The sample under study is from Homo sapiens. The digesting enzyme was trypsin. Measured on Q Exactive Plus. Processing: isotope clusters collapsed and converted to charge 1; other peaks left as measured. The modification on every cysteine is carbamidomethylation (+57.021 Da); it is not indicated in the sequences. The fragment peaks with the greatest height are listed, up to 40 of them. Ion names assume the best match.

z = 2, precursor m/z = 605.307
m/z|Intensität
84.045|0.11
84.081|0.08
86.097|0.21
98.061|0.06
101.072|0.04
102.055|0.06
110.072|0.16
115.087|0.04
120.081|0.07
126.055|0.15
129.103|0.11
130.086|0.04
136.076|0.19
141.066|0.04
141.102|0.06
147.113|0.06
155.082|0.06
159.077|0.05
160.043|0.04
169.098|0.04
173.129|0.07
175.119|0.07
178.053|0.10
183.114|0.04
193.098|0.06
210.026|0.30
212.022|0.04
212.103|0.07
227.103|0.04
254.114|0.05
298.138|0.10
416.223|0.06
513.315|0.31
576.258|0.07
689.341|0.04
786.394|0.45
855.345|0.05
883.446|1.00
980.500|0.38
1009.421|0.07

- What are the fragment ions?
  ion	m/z
y1 +R	175.119
y4 +PSG	416.223
y5 +C	576.258
y6 +L	689.341
y7 +P	786.394
y8 +P	883.446
y9 +P	980.500
b2 +AS	159.077
b2-H2O	141.066
b3-H2O	212.103
internal AP-CO	141.102
internal AP	169.098
immonium L/I	86.097

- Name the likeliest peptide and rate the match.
  ASAPPPLCPSGR
Chance of being right: 99%

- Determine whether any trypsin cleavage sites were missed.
  None present.

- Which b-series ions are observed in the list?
  b2.

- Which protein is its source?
  5'-3' exonuclease PLD3 (PLD3, Q8IV08), residues 293 to 304.